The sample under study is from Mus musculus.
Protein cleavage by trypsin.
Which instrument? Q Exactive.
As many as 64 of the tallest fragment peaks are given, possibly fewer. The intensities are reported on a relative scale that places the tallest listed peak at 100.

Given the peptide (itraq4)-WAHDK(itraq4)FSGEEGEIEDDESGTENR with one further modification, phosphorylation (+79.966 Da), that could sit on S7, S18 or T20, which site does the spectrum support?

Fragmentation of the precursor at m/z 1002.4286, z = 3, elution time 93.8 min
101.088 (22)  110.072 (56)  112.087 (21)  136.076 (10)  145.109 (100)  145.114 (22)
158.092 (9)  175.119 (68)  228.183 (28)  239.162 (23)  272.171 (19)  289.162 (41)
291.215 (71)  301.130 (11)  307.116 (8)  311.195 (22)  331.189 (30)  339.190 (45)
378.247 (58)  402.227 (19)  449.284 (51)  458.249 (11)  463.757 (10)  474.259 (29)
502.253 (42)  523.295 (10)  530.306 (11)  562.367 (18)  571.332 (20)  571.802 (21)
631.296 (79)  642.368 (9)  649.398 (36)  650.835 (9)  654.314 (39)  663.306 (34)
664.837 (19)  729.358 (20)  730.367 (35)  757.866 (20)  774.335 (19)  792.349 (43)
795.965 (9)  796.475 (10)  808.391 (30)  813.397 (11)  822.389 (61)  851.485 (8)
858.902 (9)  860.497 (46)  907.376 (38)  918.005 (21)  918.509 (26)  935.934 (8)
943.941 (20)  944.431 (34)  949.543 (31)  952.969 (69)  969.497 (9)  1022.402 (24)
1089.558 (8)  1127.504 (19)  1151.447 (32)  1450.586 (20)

With the modification on S7 there is a fit to y6 at 663.306, y7 at 792.349 and y8 at 907.376; with it on S18 there is not. Evidence: y6 at 663.306, y7 at 792.349 and y8 at 907.376. Fits S7. Does not fit T20. S7 is the site: (itraq4)-WAHDK(itraq4)FS(ph)GEEGEIEDDESGTENR.

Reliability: 0.99
Interpreted peaks: 145.109: intact tag; 175.119: y1; 822.389: b12-H3PO4^2; 110.072: H immonium; 792.349: y7; 289.162: y2; 654.314: b4; 907.376: y8; 663.306: y6; 1151.447: y10; 331.189: b1; 1022.402: y9; 571.802: b7-H3PO4^2; 112.087: R-NH3 immonium; 729.358: b10-H3PO4^2; 757.866: b11-H3PO4^2; 1450.586: y13; 774.335: y7-H2O; 664.837: b9-H3PO4^2; 1127.504: y19-H3PO4^2; 402.227: b2; 463.757: b5^2; 158.092: y1-NH3